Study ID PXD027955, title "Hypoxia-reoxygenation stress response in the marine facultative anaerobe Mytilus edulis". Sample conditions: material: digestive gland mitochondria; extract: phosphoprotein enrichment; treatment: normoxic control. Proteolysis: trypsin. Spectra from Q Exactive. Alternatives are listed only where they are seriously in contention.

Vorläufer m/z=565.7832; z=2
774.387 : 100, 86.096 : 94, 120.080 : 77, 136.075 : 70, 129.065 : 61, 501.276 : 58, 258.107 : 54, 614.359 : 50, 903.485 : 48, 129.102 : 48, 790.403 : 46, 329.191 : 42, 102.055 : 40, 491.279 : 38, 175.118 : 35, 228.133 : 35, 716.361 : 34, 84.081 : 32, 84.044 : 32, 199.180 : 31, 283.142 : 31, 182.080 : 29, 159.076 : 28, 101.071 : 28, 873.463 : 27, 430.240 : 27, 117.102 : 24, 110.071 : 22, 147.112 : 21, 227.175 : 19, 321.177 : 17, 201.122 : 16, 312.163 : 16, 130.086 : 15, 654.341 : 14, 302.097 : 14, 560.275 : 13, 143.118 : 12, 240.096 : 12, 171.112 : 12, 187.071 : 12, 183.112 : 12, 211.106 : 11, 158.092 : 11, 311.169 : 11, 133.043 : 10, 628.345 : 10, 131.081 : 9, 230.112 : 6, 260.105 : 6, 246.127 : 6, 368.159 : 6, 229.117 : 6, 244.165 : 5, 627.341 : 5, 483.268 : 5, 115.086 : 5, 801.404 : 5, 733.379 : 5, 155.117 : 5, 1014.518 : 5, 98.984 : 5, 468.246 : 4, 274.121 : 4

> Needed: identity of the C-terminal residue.
R (arginine).

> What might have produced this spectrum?
GAEVC[+57.0215]IATPGR (99%)

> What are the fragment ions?
y1 175.118, y3 329.191, y4 430.240, y5 501.276, y6 614.359, y7 774.387, y8 873.463, b2 129.065, b3 258.107, y1-NH3 158.092, y3-NH3 312.163, y5-H2O 483.268, b3-H2O 240.096, a2 101.071, a3 230.112, E-H2O immonium 84.044, L/I immonium 86.096, E immonium 102.055, C(cam) immonium 133.043